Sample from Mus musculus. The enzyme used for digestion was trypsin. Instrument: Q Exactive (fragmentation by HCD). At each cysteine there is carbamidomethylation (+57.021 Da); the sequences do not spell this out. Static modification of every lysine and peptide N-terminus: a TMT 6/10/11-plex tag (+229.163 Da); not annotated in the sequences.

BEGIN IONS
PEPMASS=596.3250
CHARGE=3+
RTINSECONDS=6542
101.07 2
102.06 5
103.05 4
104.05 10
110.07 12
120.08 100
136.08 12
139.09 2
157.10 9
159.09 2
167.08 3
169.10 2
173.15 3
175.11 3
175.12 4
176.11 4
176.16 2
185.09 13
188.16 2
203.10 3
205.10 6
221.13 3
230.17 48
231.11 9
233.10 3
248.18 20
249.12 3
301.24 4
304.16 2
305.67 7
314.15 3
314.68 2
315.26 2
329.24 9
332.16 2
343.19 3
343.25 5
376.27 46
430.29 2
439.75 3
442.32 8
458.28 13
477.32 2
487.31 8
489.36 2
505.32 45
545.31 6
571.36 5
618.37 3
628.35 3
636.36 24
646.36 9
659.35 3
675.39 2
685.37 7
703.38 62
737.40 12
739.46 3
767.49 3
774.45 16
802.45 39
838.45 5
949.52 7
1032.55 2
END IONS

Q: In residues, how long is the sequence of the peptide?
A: Residue count: 12.

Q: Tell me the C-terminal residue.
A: K, that is, lysine.

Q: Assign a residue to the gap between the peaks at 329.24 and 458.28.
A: It works out to 129.04, which fits glutamate (E) (residue mass 129.04).

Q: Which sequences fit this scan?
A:
1) VESTGVFTTMEK, 99%

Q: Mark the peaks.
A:
imm(E) 102.06
imm(M) 104.05
imm(F) 120.08
internal GV 157.10
internal TT-CO 175.11
internal TT-H2O 185.09
internal TT 203.10
internal TM-CO 205.10
internal FT-CO 221.13
intact tag 230.17
internal FT-H2O 231.11
internal TM 233.10
internal FT 249.12
a1 301.24
internal GVF 304.16
b1 329.24
y1 376.27
a2 430.29
b2 458.28
y2-H2O 487.31
y2 505.32
b3 545.31
a4 618.37
b4-H2O 628.35
y3 636.36
b4 646.36
a5 675.39
b5-H2O 685.37
b5 703.38
y4 737.40
a6 774.45
b6 802.45
y5 838.45
b7 949.52
b8-H2O 1032.55